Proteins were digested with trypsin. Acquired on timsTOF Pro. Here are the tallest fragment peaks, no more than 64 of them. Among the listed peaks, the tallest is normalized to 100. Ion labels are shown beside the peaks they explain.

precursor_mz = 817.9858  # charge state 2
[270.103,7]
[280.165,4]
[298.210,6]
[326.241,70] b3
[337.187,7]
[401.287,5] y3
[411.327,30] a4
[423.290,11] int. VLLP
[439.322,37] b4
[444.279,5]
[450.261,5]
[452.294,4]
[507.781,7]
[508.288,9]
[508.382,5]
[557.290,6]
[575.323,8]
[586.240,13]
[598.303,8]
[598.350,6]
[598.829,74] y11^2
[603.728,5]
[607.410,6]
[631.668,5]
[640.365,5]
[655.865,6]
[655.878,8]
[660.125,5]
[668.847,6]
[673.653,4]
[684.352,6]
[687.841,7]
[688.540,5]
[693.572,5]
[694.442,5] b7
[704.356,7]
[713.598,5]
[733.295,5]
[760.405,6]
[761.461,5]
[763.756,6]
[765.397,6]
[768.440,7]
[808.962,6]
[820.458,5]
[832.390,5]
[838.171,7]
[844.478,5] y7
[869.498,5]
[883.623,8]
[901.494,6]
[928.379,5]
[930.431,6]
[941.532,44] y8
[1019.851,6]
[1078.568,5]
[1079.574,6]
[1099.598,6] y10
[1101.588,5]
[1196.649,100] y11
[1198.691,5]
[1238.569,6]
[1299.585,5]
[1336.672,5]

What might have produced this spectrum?
1. LVLLPSAPLSQDLIR (prob. 99%)

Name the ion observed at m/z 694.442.
m/z 694.442 is identified as b7, representing the first 7 residues (LVLLPSA), charge 1+.

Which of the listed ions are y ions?
y3, y7, y8, y10 and y11.

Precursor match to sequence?
The calculated value is m/z 817.9956, and the resulting error is -12.0 ppm.

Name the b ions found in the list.
b3, b4 and b7.